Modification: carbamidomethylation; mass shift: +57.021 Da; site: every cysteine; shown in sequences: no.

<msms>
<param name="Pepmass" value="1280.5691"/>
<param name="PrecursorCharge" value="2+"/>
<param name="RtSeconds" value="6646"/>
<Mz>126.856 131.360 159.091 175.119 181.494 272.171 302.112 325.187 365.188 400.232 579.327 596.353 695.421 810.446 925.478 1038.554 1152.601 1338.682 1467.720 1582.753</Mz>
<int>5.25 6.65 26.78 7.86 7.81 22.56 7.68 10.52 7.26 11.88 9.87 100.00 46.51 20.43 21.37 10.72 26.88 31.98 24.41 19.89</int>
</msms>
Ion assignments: Imm-W at 159.09, y1 at 175.12, y2 at 272.17, internal-WD at 302.11, internal-PVQ at 325.19, y3 at 400.23, y5-NH3 at 579.33, y5 at 596.35, y6 at 695.42, y7 at 810.45, y8 at 925.48, y9 at 1038.55, y10 at 1152.60, y11 at 1338.68, y12 at 1467.72, y13 at 1582.75
Suggested sequence: GFWDEDDLDEWNIDDVPVQPR (0.99)
Modified residues: none
Formula: C114H158N28O40
Explained intensity: 94%
Backbone bonds with an ion: 12 of 20
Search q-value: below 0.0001
From protein: Uncharacterized protein (TGME49_207370, S8GKV7)
Location: 1238-1258
Taxon: Toxoplasma gondii
Measured neutral mass: 2559.124 Da
Order not shown by the fragments: G1-L8, P17-V18

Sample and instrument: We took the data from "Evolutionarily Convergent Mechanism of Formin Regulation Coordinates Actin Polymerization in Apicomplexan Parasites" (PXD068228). Sample: Toxoplasma gondii ME49. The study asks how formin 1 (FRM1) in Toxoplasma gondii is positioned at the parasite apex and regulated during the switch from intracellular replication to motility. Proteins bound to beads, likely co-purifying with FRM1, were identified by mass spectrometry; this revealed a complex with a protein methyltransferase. Recorded for this sample: strain: ME49; extract: in-gel tryptic digest. For digestion, trypsin was used. Measured on Orbitrap Eclipse.